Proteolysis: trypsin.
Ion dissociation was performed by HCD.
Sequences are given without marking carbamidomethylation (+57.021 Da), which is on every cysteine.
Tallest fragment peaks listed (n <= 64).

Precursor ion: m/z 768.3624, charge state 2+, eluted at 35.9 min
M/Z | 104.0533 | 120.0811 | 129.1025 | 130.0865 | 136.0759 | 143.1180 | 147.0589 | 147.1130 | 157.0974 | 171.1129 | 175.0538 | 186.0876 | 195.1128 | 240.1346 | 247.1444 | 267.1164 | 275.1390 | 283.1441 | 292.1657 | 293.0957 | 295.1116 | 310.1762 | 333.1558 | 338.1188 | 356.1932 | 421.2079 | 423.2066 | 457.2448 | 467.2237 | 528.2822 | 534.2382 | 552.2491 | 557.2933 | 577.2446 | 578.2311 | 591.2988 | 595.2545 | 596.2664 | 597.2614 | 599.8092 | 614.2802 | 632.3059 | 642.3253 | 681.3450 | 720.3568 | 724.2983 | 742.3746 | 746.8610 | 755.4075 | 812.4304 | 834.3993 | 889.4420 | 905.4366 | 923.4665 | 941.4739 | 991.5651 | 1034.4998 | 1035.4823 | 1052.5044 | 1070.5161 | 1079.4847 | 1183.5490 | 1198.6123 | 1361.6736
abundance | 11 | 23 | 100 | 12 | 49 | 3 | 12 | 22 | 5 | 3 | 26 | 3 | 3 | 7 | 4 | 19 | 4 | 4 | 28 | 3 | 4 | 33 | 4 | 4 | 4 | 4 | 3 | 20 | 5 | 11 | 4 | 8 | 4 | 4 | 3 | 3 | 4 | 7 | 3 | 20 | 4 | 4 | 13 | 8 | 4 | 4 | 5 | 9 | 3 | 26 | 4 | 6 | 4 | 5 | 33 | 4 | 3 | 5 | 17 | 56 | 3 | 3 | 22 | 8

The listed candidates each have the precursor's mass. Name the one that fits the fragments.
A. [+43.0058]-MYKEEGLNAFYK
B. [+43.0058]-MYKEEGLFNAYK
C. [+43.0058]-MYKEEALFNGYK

A, sequence [+43.0058]-MYKEEGLNAFYK.

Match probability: 90%
Interpreted peaks:
y1-H2O	129.1025
y9	1070.5161
Imm-Y	136.0759
y2	310.1762
y8	941.4739
y2-H2O	292.1657
y7	812.4304
b1	175.0538
Imm-F	120.0811
y10	1198.6123
y1	147.1130
y10++	599.8092
y3	457.2448
y9-H2O	1052.5044
y5	642.3253
a1	147.0589
y1-NH3	130.0865
y4	528.2822
Imm-M	104.0533
y11++	681.3450
y11	1361.6736
y8-H2O	923.4665
b4-H2O	577.2446
int. YKE	421.2079
b2	338.1188
b4	595.2545
int. GLNA	356.1932
b5	724.2983
int. NAF	333.1558
y10-NH3++	591.2988
b9	1079.4847
b4-NH3	578.2311
int. GL-CO	143.1180
y6	755.4075
int. GL	171.1129
int. NA	186.0876